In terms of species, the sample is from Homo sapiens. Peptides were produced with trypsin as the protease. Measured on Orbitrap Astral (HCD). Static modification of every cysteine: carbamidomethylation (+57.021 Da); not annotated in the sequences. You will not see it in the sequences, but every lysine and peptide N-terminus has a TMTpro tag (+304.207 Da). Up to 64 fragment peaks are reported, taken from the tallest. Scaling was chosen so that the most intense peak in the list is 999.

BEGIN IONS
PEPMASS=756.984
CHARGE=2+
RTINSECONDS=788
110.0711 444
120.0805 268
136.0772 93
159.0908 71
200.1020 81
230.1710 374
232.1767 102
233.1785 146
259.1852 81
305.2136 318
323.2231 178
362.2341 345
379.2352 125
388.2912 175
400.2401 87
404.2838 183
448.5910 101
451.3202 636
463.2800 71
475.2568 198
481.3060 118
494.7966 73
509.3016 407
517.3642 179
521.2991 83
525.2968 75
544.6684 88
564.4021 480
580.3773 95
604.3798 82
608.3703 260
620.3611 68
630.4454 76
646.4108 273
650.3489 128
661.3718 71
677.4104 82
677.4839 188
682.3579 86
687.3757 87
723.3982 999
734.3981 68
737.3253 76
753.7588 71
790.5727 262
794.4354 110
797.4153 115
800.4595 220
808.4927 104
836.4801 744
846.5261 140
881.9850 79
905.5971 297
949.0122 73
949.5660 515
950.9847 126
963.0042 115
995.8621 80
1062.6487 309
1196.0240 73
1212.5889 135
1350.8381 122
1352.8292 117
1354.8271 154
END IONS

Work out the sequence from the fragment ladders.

The neutral mass calculated from the precursor m/z 756.984 and charge 2+ is 1511.953 Da.

y-ion ladder, read starting at the C-terminus, from H2O plus a proton (19.018):
y1 451.3202: +432.3024 = K(+304.21)
y2 564.4021: +113.0819 = L/I
y3 677.4839: +113.0818 = L/I
y4 790.5727: +113.0888 = L/I
y5 905.5971: +115.0244 = D
Spacing between the final y ion and MH+: 607.36 = a gap consistent with F + R, or M(+15.99) + R, after taking off the terminal +304.21

b fragments, read from the N-terminus, starting with one proton (1.007):
b1 362.2341: +361.2268 = G with the terminal +304.21
b2 509.3016: +147.0675 = F
b3 608.3703: +99.0687 = V
b4 723.3982: +115.0279 = D
b5 836.4801: +113.0819 = L/I
b6 949.5660: +113.0859 = L/I
b7 1062.6487: +113.0827 = L/I
Spacing between the final b ion and MH+ minus water: 432.30 = K(+304.21)

The peptide matched here is GFVDLIIK; its mass is calculated as 1511.957 Da. These steps cannot tell L from I.

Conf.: very high, 99%
Matched peaks: 120.0805 imm. F, 305.2136 cleaved tag, 362.2341 b1, 451.3202 y1, 475.2568 int(FVDL), 481.3060 a2, 509.3016 b2, 564.4021 y2, 580.3773 a3, 608.3703 b3, 677.4839 y3, 723.3982 b4, 790.5727 y4, 836.4801 b5, 905.5971 y5, 949.5660 b6, 1062.6487 b7